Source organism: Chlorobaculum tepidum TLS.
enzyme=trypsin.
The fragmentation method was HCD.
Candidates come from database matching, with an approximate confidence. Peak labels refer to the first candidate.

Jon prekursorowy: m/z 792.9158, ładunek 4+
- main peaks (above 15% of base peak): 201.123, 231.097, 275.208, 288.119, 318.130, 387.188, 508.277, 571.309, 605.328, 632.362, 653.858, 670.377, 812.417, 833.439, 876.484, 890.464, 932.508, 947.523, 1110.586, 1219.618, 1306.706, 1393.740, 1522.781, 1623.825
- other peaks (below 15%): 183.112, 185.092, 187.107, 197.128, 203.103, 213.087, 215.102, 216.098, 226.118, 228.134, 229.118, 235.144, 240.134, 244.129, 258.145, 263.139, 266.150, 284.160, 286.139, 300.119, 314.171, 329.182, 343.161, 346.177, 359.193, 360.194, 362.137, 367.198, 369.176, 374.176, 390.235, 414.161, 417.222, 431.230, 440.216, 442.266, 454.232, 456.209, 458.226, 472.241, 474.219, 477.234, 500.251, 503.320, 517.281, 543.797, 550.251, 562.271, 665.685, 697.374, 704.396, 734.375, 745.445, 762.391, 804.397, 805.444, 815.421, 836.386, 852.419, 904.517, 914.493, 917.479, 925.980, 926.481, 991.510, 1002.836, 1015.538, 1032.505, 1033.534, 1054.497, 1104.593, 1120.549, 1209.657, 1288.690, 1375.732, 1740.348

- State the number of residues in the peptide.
  The peptide has 29 residues.

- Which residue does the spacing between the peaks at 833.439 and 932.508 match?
  A residue mass of 99.068, that of valine (V), matches the observed gap of 99.069.

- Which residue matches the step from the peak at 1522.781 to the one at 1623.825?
  Gap 101.044: threonine (T), residue mass 101.048.

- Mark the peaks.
  - y2 +KK, 275.208
- y3 +D, 390.235
- y4 +L, 503.320
- y5 +E, 632.362
- y6 +L, 745.445
- y7 +M, 876.484
- y8 +A, 947.523
- y9 +Y, 1110.586
- y10 +V, 1209.657
- y10++, 605.328
- y11 +P, 1306.706
- y11++, 653.858
- y12 +S, 1393.740
- y12++, 697.374
- y13 +E, 1522.781
- y14 +T, 1623.825
- y14++, 812.417
- y16++ +GV, 890.464
- y17++ +A, 925.980
- b2 +DL, 229.118
- b4 +KD, 472.241
- b5 +V, 571.309
- b6 +V, 670.377
- b7 +Y, 833.439
- b7++, 417.222
- b8 +V, 932.508
- b9++ +T, 517.281
- b10 +A, 1104.593
- b11 +D, 1219.618
- y3-NH3++, 187.107
- y11-H2O, 1288.690
- y12-H2O, 1375.732
- b4-H2O, 454.232
- b8-H2O, 914.493
- b9-H2O, 1015.538
- b9-H2O++, 508.277
- b10-H2O++, 543.797
- a2, 201.123
- a7, 805.444
- a8, 904.517
- int. SP, 185.092
- int. PV, 197.128
- int. TE-CO, 203.103
- int. TE-H2O, 213.087
- int. DV, 215.102
- int. VAG, 228.134
- int. TE, 231.097
- int. VY-CO, 235.144
- int. GVT-H2O, 240.134
- int. KD, 244.129
- int. GVT, 258.145
- int. VY, 263.139
- int. SPV-H2O, 266.150
- int. SPV, 284.160
- int. ADV, 286.139
- int. TAD, 288.119
- int. TES-H2O, 300.119
- int. DVV, 314.171
- int. TES, 318.130
- int. AGVT, 329.182
- int. DVAG, 343.161
- int. PVY, 360.194
- int. MLE, 374.176
- int. VTAD, 387.188
- int. PVYA, 431.230
- int. KDVV, 442.266
- int. DVVY, 477.234
- int. PVYAM, 562.271
- y17++ isotope, 926.481

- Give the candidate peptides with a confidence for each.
  DLKDVVYVTADVAGVTESPVYAMLELDKK
How sure: secure

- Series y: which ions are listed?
  y2, y3, y4, y5, y6, y7, y8, y9, y10, y11, y12, y13, y14, y16 and y17.

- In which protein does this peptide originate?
  AcrB/AcrD/AcrF family protein (CT2047, Q8KAV4), residues 840 to 868.

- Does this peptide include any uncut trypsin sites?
  Yes; the enzyme missed 2, after K3 and K28.

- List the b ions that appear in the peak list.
  b2, b4, b5, b6, b7, b8, b9, b10 and b11.